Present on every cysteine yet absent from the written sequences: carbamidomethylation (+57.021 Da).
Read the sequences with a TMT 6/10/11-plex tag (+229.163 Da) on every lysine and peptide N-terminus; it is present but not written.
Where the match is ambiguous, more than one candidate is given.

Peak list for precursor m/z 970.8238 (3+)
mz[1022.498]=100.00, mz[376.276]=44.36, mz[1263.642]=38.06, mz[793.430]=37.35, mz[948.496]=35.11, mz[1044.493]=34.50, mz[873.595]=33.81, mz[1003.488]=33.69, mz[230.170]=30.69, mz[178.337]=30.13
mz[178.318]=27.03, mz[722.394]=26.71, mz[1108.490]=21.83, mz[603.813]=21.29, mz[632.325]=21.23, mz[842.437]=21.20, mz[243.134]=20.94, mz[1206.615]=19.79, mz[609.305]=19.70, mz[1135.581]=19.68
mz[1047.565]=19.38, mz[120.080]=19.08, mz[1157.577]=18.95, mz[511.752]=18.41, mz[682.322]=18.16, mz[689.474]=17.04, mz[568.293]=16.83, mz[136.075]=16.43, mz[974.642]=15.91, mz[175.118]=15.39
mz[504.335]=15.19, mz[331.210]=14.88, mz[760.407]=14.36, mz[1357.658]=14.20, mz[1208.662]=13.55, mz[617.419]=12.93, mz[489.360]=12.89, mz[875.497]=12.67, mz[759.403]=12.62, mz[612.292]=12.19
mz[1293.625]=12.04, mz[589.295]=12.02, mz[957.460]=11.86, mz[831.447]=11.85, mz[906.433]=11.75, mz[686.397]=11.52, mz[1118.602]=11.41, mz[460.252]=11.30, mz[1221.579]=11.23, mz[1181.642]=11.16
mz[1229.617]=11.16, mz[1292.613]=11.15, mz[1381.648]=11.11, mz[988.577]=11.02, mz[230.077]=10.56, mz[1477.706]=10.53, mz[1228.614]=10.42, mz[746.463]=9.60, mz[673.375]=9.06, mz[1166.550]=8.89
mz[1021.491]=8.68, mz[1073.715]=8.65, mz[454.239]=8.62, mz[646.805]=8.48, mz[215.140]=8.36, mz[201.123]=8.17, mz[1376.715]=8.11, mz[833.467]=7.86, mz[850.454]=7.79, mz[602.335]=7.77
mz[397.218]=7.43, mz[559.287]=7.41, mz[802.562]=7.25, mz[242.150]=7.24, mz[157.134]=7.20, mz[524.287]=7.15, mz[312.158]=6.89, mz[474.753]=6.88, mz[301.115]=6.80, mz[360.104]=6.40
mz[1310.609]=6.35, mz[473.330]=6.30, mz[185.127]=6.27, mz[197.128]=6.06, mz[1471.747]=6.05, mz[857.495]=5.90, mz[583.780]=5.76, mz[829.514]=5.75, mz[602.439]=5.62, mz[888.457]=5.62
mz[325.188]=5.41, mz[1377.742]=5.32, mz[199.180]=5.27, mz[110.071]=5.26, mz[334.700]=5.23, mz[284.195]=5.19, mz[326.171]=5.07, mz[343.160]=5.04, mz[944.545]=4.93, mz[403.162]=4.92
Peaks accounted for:
y1 175.118
y3 331.210
y4 460.252
y5 589.295
y7 759.403
y8 906.433
y10 1108.490
y11 1221.579
y12 1292.613
y12²⁺ 646.805
y17²⁺ 888.457
b3 609.305
b4 722.394
b5 793.430
b6 850.454
b8 1022.498
b9 1135.581
b10 1206.615
b11 1263.642
b12 1376.715
y8-CH4SO 842.437
y9-CH4SO 957.460
y10-CH4SO 1044.493
y11-CH4SO 1157.577
y12-CH4SO 1228.614
y13-CH4SO 1357.658
int GGD 230.077
int LAG 242.150
int GLL 284.195
int AGGD 301.115
int GGDL 343.160
immonium Y 136.075
tag ion 230.170
y12-CH4SO 13C 1229.617
y12 13C 1293.625
Rank 1: SYELAGGDLAGLLEALSDM(+15.99)GLEEGVR
Probability correct: 99%
Next best: none in contention
Modified residues: oxidation on M19 | Monoisotopic mass: 2909.4531 Da | Precursor mass error: -1.2 ppm | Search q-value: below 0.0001 | Source protein: Nuclear factor NF-kappa-B p100 subunit (NFKB2, Q00653) | Position in protein: 820-845 | Organism: Homo sapiens

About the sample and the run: Sample from Homo sapiens. Sample details: material: cultured cells. Proteins were subjected to digestion with trypsin. Instrument and fragmentation method: Orbitrap Fusion Lumos, HCD.